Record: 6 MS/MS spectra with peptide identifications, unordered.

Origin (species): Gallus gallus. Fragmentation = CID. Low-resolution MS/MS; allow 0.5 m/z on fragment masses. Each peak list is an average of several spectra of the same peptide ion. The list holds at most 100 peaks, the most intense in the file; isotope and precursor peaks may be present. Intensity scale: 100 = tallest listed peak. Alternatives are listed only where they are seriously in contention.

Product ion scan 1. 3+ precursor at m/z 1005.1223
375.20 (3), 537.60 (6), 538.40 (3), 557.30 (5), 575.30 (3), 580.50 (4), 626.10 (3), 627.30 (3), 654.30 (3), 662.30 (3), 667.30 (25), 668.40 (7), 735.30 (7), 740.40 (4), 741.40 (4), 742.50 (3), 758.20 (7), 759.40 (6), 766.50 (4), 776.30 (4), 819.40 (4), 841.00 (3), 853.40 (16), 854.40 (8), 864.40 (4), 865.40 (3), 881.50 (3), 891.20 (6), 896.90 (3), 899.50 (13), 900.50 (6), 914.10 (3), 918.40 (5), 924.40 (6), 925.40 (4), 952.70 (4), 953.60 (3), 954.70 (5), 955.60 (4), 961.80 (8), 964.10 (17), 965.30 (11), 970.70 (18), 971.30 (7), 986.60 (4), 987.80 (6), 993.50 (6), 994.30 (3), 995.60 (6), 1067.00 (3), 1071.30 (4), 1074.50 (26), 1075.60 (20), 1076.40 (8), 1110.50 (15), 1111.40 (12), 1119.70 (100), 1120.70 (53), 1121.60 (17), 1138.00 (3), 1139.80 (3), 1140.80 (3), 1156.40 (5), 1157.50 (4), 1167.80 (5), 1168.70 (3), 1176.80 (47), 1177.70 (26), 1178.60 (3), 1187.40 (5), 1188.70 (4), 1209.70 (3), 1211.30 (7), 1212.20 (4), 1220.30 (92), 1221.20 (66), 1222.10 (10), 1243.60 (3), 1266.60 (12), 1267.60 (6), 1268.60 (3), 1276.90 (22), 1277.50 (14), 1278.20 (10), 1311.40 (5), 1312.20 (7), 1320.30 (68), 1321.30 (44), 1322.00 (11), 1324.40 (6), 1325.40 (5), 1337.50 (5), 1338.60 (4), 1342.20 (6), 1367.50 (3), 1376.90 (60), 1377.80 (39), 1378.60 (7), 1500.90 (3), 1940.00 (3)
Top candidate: TC[Carbamidomethyl]LSLSNPTLEC[Carbamidomethyl]HPTDIPIEGC[Carbamidomethyl]NC[Carbamidomethyl]PK - near certain, 99%
Monoisotopic mass: 3012.3449 Da; Matched intensity: 44%; Source protein: Mucin-6 (MUC6, F1NBL0); Residues the ladder does not order: T1-C2, P8-L10, H13-D16, P18-I19, G21-K26
Fragment assignments: 735.30 = y6; 864.40 = y7 +E; 1074.50 = y9 +PI; 819.40 = y14(2+); 899.50 = y15(2+) +C[Carbamidomethyl]; 964.10 = y16(2+) +E; 1119.70 = y19(2+) +PTL; 1176.80 = y20(2+) +N; 1220.30 = y21(2+) +S; 1276.90 = y22(2+) +L; 1320.30 = y23(2+) +S; 1376.90 = y24(2+) +L; 375.20 = b3 +TC[Carbamidomethyl]L; 575.30 = b5 +SL; 662.30 = b6 +S; 776.30 = b7 +N; 914.10 = b16(2+); 1940.00 = b17 +I; 970.70 = b17(2+); 1110.50 = y19-18(2+); 557.30 = b5-18; 865.40 = y7 isotope

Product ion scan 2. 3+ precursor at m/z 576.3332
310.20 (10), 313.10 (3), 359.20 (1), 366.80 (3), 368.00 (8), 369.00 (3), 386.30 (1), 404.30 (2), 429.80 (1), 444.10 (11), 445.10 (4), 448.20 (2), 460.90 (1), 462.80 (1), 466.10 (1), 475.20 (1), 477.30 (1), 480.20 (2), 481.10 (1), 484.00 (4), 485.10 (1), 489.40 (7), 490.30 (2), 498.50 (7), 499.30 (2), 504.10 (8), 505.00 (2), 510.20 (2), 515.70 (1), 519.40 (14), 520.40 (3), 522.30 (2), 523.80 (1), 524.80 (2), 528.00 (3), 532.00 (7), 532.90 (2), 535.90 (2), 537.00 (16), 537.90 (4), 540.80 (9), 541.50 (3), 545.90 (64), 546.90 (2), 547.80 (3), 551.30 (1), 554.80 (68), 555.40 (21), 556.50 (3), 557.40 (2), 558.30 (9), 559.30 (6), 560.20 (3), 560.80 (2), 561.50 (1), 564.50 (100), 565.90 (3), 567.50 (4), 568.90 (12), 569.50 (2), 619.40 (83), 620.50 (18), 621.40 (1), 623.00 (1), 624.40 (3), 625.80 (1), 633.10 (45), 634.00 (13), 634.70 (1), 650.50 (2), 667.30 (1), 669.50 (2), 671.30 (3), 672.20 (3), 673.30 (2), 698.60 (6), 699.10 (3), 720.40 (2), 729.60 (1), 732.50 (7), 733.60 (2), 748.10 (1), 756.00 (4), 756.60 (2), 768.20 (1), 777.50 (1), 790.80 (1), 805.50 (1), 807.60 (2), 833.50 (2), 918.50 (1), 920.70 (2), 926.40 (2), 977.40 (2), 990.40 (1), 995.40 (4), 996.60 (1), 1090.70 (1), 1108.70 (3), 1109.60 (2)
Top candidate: IHLITTQSTLPYALR - near certain, 99%
Monoisotopic mass: 1725.9778 Da; Matched intensity: 39%; Residues the ladder does not order: I1-S8, Y12-R15
Fragment assignments: 522.30 = y4; 619.40 = y5 +P; 310.20 = y5(2+); 732.50 = y6 +L; 833.50 = y7 +T; 498.50 = b9(2+); 1108.70 = b10 +L; 554.80 = b10(2+); 545.90 = b10-18(2+); 620.50 = y5 isotope; 733.60 = y6 isotope; 1109.60 = b10 isotope

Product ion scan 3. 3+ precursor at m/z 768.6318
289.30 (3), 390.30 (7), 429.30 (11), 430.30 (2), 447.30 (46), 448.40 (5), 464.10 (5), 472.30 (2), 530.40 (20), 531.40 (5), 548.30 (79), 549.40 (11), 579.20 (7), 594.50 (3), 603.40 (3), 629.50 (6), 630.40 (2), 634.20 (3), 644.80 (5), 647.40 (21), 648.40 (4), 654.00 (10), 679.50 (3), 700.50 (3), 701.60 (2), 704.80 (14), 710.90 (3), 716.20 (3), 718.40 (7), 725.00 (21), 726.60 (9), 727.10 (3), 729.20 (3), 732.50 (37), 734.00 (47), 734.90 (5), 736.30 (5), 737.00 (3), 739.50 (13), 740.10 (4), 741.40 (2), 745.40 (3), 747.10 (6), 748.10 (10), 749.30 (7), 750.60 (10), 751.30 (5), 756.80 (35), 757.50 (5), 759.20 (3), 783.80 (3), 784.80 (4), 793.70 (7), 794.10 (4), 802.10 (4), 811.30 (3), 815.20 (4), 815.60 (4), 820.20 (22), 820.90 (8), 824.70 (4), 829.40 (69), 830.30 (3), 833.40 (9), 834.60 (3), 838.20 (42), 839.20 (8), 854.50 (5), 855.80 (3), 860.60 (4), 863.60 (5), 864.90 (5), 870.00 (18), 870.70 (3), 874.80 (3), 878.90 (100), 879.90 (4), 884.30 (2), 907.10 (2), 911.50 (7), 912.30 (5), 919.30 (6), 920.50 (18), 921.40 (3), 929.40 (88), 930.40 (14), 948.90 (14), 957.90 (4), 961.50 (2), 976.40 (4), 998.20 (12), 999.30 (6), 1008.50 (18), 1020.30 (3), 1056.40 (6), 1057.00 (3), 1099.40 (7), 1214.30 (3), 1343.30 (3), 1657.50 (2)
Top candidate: SSC[Carbamidomethyl]EDC[Carbamidomethyl]VC[Carbamidomethyl]TDEQDAVTGTNR - near certain, 99%
Monoisotopic mass: 2302.8736 Da; Matched intensity: 69%; Source protein: Mucin-5B (MUC5B, Q98UI9); Residues the ladder does not order: S1-E4, C6-V7, N19-R20
Fragment assignments: 289.30 = y2 +NR; 390.30 = y3 +T; 447.30 = y4 +G; 548.30 = y5 +T; 647.40 = y6 +V; 718.40 = y7 +A; 833.40 = y8 +D; 961.50 = y9 +Q; 603.40 = y11(2+) +DE; 654.00 = y12(2+) +T; 734.00 = y13(2+) +C[Carbamidomethyl]; 863.60 = y15(2+) +C[Carbamidomethyl]V; 464.10 = b4; 579.20 = b5 +D; 838.20 = b7 +C[Carbamidomethyl]V; 998.20 = b8 +C[Carbamidomethyl]; 1099.40 = b9 +T; 1214.30 = b10 +D; 736.30 = b12(2+) +EQ; 1657.50 = b14 +DA; 829.40 = b14(2+); 878.90 = b15(2+) +V; 929.40 = b16(2+) +T; 957.90 = b17(2+) +G; 1008.50 = b18(2+) +T; 429.30 = y4-18; 530.40 = y5-18; 700.50 = y7-18; 725.00 = y13-18(2+); 870.00 = b15-18(2+); 920.50 = b16-18(2+); 948.90 = b17-18(2+); 820.20 = b7-18 or b14-18(2+); 448.40 = y4 isotope; 531.40 = y5-18 isotope; 549.40 = y5 isotope; 648.40 = y6 isotope; 834.60 = y8 isotope; 839.20 = b7 isotope; 999.30 = b8 isotope

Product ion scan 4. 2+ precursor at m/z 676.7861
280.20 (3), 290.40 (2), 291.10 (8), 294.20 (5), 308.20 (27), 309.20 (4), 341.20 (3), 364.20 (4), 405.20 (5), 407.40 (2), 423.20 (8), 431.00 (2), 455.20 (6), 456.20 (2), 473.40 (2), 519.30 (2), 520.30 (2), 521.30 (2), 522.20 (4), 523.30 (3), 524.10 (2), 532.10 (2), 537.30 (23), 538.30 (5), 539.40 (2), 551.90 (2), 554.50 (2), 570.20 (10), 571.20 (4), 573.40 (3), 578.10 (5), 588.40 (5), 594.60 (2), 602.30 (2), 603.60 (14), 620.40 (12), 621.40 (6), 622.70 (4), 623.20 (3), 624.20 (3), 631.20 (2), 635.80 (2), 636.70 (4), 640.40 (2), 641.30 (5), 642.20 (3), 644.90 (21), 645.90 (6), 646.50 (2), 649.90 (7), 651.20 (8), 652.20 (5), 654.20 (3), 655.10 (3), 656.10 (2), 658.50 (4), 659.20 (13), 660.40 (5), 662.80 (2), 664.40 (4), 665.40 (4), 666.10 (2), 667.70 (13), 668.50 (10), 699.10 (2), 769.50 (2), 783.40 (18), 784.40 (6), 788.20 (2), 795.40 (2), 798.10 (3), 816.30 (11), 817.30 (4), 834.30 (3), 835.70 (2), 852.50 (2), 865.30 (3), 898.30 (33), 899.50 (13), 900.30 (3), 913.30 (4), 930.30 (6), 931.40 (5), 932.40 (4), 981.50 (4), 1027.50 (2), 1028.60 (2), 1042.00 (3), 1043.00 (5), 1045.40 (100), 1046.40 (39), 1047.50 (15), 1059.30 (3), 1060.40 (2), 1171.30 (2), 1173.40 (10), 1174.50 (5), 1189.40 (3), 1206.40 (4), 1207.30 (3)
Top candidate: FC[Carbamidomethyl]FDVFNEM[Oxidation]K - near certain, 99%
Monoisotopic mass: 1351.5577 Da; Matched intensity: 57%; Source protein: Ovalbumin-related protein Y (SERPINB14B, P01014); Residues the ladder does not order: V5-F6
Fragment assignments: 294.20 = y2 +M[Oxidation]K; 423.20 = y3 +E; 537.30 = y4 +N; 783.40 = y6 +VF; 898.30 = y7 +D; 1045.40 = y8 +F; 603.60 = y9(2+) +C[Carbamidomethyl]; 308.20 = b2 +FC[Carbamidomethyl]; 455.20 = b3 +F; 570.20 = b4 +D; 816.30 = b6 +VF; 930.30 = b7 +N; 1206.40 = b9 +EM[Oxidation]; 405.20 = y3-18; 519.30 = y4-18; 520.30 = y4-17; 1027.50 = y8-18; 651.20 = b5-18; 913.30 = b7-17; 1189.40 = b9-17; 280.20 = a2; 641.30 = a5; 667.70 = parent-18(2+); 456.20 = b3 isotope; 538.30 = y4 isotope; 571.20 = b4 isotope; 784.40 = y6 isotope; 817.30 = b6 isotope; 1028.60 = y8-18 isotope; 1046.40 = y8 isotope; 1207.30 = b9 isotope

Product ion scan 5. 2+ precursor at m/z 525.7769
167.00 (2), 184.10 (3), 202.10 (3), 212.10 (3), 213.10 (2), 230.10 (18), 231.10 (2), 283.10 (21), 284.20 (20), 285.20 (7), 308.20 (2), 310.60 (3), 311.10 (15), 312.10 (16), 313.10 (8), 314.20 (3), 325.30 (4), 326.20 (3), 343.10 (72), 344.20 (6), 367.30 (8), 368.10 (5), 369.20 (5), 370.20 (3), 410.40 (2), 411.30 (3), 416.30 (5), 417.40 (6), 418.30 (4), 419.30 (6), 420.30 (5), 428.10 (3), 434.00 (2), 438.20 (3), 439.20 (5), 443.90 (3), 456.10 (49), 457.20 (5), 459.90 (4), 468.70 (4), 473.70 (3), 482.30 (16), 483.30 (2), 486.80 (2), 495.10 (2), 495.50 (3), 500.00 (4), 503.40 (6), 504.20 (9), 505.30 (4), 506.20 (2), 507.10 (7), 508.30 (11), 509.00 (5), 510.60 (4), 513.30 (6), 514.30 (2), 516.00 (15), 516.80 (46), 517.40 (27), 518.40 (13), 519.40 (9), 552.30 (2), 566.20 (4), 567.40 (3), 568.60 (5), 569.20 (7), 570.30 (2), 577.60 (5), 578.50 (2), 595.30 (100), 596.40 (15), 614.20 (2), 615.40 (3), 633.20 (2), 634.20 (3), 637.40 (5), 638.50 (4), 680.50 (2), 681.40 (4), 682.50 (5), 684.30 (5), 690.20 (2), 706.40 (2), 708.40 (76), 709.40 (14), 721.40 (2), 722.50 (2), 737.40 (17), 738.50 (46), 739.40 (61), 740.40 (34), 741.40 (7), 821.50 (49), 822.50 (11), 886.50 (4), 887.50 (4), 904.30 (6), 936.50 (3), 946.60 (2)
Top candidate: NDLILDGYK - near certain, 99%
Monoisotopic mass: 1049.5393 Da; Matched intensity: 44%; Source protein: Mucin-5B (MUC5B, Q98UI9); Residues the ladder does not order: Y8-K9
Fragment assignments: 367.30 = y3 +GYK; 482.30 = y4 +D; 595.30 = y5 +L; 708.40 = y6 +I; 821.50 = y7 +L; 936.50 = y8 +D; 230.10 = b2 +ND; 343.10 = b3 +L; 684.30 = b6 +ILD; 741.40 = b7 +G; 212.10 = b2-18; 438.20 = b4-18; 439.20 = b4-17; 552.30 = b5-17; 886.50 = b8-18; 202.10 = a2; 516.80 = parent-18(2+); 483.30 = y4 isotope; 596.40 = y5 isotope; 709.40 = y6 isotope; 822.50 = y7 isotope

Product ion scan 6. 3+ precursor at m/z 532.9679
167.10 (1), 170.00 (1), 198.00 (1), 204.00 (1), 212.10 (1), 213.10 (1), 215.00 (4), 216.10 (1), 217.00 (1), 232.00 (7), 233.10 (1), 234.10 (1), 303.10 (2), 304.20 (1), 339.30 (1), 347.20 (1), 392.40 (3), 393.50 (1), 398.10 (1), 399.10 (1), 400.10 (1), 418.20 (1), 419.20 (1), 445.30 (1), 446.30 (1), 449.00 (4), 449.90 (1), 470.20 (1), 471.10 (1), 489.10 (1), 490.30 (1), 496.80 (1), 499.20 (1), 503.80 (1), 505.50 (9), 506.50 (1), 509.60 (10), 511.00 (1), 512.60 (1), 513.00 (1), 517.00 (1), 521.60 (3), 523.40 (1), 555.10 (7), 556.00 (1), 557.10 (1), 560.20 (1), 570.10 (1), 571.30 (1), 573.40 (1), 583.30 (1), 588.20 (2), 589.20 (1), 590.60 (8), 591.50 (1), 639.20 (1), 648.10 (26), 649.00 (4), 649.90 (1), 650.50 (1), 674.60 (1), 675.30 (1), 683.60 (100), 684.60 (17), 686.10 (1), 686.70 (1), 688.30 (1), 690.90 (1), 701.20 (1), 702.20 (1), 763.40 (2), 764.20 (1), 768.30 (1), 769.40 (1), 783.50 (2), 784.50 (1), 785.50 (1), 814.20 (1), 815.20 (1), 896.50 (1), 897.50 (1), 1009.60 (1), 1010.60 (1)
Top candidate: AC[Carbamidomethyl]ADAVILPLKAQAR - near certain, 99%
Monoisotopic mass: 1595.8817 Da; Matched intensity: 73%; Source protein: Vitellogenin-1 (VTG1, P87498); Residues the ladder does not order: A5-V6, P9-R15
Fragment assignments: 392.40 = y7(2+); 449.00 = y8(2+) +L; 505.50 = y9(2+) +I; 590.60 = y11(2+) +AV; 648.10 = y12(2+) +D; 683.60 = y13(2+) +A; 509.60 = y14(3+) +C[Carbamidomethyl]; 232.00 = b2 +AC[Carbamidomethyl]; 303.10 = b3 +A; 215.00 = b2-17